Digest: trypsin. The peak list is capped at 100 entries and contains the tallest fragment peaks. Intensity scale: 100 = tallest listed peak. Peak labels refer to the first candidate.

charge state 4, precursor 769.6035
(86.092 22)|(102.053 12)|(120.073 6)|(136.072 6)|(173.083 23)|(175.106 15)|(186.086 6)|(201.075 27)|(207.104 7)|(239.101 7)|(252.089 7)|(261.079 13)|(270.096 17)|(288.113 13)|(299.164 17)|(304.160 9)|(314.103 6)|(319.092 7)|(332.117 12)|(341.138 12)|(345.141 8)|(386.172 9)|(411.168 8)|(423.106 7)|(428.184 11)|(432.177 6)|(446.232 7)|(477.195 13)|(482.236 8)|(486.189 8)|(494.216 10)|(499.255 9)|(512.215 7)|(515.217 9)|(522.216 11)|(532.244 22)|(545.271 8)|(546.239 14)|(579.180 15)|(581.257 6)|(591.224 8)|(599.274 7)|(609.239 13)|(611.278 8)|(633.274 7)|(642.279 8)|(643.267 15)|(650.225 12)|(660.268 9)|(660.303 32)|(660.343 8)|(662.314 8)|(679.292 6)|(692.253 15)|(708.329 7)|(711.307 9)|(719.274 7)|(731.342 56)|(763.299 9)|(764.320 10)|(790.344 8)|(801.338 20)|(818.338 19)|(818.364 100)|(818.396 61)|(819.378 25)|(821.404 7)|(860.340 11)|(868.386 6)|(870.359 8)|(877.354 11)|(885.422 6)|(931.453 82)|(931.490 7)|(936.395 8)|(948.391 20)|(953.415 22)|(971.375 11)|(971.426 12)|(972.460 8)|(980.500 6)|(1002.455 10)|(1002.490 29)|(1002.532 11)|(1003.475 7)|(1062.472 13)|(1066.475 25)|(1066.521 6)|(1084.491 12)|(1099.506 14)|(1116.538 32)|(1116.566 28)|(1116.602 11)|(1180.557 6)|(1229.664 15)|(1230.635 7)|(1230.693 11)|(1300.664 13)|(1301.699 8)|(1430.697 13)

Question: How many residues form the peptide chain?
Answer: Residues: 28.

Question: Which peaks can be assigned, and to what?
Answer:
304.16: y2
532.24: y4
660.30: y5
731.34: y6
818.36: y7
931.45: y8
1002.49: y9
1116.54: y10
1300.66: y12
288.11: b3
522.22: b5
870.36: b8
1084.49: b10
515.22: y4-17
643.27: y5-17
801.34: y7-17
1099.51: y10-17
1066.48: b10-18
1180.56: b11-17
428.18: internal AQNN
486.19: internal QNNE
512.22: internal YSFN
102.05: immonium E

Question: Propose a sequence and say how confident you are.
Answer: AESAYSFNTLIASC(cam)MEALNALSAQNNER
Est. probability: 0.98